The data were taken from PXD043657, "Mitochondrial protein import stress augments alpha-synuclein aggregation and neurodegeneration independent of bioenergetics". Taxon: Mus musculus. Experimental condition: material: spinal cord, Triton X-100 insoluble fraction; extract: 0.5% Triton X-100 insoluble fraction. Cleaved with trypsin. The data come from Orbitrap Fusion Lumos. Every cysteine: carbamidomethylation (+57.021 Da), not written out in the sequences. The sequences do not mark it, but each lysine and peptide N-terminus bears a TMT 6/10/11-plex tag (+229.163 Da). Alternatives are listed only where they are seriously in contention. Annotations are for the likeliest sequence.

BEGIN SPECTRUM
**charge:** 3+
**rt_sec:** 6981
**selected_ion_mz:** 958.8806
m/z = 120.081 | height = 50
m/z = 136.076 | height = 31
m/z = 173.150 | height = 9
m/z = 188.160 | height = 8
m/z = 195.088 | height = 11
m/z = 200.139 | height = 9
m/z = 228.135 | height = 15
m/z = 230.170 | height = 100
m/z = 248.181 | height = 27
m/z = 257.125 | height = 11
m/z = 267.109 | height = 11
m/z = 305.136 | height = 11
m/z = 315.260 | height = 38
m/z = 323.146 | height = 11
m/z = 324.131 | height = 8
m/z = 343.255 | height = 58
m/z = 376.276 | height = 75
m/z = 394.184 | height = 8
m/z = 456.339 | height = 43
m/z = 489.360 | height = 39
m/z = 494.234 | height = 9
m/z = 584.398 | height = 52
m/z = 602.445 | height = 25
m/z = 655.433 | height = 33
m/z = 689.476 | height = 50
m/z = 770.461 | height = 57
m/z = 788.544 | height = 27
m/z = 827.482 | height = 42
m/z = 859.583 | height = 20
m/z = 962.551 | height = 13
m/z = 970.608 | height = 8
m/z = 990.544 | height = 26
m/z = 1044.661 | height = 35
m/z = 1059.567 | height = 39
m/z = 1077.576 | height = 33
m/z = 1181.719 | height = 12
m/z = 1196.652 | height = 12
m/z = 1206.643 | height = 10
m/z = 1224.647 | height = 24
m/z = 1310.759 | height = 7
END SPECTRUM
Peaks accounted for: imm. F 120.081; imm. Y 136.076; internal HG 195.088; internal IN-CO 200.139; internal IN 228.135; intact tag 230.170; internal GQA 257.125; internal EH 267.109; a1 315.260; internal HGQ 323.146; internal EHG 324.131; b1 343.255; y1 376.276; internal HGQA 394.184; b2 456.339; y2 489.360; internal NIEH 494.234; b3 584.398; y3 602.445; b4 655.433; y4 689.476; b5 770.461; y5 788.544; b6 827.482; y6 859.583; a7 962.551; y7-NH3 970.608; b7 990.544; y8 1044.661; b8-H2O 1059.567; b8 1077.576; y9 1181.719; a9 1196.652; b9-H2O 1206.643; b9 1224.647; y10 1310.759
Assignment: IIQAN[Deamidated]GYSFINIEHGQAVSLLK (99%)
Modifications: deamidation on N5 | Elemental formula: C126[13C]8H214N30[15N]2O37 | Calculated monoisotopic mass: 2873.6057 Da | Cleavages seen: 18 of 21 | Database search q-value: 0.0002 | Taxon: Mus musculus | Measured neutral mass: 2873.620 Da | Order not shown by the fragments: I10-I12, G15-Q16